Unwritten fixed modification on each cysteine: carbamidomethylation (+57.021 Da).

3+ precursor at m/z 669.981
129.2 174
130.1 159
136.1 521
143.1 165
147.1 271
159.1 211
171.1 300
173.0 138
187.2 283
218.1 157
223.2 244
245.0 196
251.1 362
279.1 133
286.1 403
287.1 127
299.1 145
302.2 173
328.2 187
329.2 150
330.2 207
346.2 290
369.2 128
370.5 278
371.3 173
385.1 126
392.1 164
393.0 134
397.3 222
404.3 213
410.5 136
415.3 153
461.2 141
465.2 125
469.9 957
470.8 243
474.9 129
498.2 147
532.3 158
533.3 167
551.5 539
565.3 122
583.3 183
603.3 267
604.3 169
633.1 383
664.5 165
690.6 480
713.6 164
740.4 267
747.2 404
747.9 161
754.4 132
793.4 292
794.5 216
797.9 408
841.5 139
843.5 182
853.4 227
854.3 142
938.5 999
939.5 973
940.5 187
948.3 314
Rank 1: LGDETLDYYPTHAADQAK, very high, 99%
Mods: none | From protein: Adenylosuccinate synthetase (purA, A0ABU5LM32) | Location: 348-365
Labelled peaks:
y1: 147.1
y2: 218.1
y3: 346.2
y4: 461.2
y5: 532.3
y6: 603.3
y6(2+): 302.2
y7: 740.4
y8: 841.5
y9: 938.5
y9(2+): 469.9
y10(2+): 551.5
y11(2+): 633.1
y12(2+): 690.6
y13(2+): 747.2
y14(2+): 797.9
y17(2+): 948.3
b2: 171.1
b3: 286.1
b4: 415.3
y3-18: 328.2
a2: 143.1
b5-18 or y13(3+): 498.2
Imm-Y: 136.1

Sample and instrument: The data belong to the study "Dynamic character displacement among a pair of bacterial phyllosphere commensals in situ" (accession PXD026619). Species in the dataset: Rhizobium sp. Leaf68 and Sphingomonas sp. Leaf257. The peptides come from proteins digested with trypsin. The mass spectrometer used was Orbitrap Fusion, with HCD as the fragmentation method. MS2 resolution: low (0.5 m/z tolerance).